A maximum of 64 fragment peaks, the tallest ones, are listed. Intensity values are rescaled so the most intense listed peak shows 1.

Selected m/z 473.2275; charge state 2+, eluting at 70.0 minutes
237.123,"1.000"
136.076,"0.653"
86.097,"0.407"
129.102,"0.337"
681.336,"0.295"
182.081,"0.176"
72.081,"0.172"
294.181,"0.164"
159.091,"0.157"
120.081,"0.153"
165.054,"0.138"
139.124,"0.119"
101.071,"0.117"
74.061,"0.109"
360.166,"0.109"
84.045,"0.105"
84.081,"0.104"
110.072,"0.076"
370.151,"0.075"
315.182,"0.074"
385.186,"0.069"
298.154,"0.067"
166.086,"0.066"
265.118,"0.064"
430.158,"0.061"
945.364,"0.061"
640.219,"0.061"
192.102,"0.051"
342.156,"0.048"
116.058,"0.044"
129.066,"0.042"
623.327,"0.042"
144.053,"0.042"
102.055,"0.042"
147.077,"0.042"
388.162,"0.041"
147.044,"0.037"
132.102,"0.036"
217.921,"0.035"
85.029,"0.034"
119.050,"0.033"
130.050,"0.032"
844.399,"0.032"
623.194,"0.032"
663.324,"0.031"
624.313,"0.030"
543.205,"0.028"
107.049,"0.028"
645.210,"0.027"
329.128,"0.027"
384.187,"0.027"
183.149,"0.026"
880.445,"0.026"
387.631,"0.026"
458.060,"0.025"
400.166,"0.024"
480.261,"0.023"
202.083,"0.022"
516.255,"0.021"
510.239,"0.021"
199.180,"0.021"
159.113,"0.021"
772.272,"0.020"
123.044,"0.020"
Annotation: 166.086 y1 +F; 294.181 y2 +K; 480.261 y3 +W; 624.313 y5 +GS; 681.336 y6 +G; 844.399 y7 +Y; 265.118 b2 +TY; 663.324 y6-H2O; 74.061 a1; 237.123 a2; 202.083 internal GGS; 315.182 internal WK; 388.162 internal GGSW; 84.081 immonium K-NH3; 120.081 immonium F; 136.076 immonium Y; 159.091 immonium W
Leading candidate: TYGGSWKF
Chance of being right: 99%
Calculated mass: 944.4392 Da | Mass error: +1.3 ppm | Matched intensity: 49% | Cleavages seen: 6 of 7 | Protein match: Androgen-induced gene 1 protein (AIG1, Q9NVV5) | Protein positions: 34-41 | Observed mass: 944.440 Da

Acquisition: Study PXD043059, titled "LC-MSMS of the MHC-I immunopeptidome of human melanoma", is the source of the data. The origin of the sample is Homo sapiens. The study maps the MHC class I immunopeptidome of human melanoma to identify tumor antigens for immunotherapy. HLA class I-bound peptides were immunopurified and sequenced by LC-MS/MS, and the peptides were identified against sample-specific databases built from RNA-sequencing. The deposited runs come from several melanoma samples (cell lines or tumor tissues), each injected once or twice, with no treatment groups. Recorded for this sample: extract: MHC class I immunoprecipitated peptides. Digestion enzyme: none used. MS/MS acquired on orbitrap.